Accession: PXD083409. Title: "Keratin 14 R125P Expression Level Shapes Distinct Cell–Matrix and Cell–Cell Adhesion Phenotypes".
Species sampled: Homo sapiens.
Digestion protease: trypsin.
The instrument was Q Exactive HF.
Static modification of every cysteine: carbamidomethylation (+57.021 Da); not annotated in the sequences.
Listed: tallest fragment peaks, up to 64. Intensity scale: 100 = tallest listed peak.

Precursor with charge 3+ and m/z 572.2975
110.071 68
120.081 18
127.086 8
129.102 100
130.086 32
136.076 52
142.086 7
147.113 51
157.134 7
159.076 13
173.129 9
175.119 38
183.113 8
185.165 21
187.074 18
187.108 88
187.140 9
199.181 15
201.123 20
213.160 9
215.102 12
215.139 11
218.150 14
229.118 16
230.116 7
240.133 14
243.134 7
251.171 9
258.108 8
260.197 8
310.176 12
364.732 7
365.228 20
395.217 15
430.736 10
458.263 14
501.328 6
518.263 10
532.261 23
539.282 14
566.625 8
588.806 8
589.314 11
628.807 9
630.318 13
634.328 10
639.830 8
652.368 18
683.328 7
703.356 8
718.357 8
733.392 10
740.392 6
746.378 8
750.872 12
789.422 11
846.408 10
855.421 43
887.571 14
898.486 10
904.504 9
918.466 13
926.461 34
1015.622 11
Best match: (+42.01)-RLLEGEDAHLTQYK, likely
Precursor neutral mass: 1713.871 Da
Ion assignments:
m/z 110.071: imm H
m/z 129.102: y1-H2O
m/z 130.086: y1-NH3
m/z 136.076: imm Y
m/z 147.113: y1
m/z 310.176: y2
m/z 395.217: y6++
m/z 430.736: y7++
m/z 532.261: b9++
m/z 539.282: y4
m/z 566.625: prec-NH3+++
m/z 588.806: b10++
m/z 630.318: b11-H2O++
m/z 652.368: y5
m/z 703.356: b12++
m/z 740.392: b6
m/z 789.422: y6
m/z 855.421: b7
m/z 926.461: b8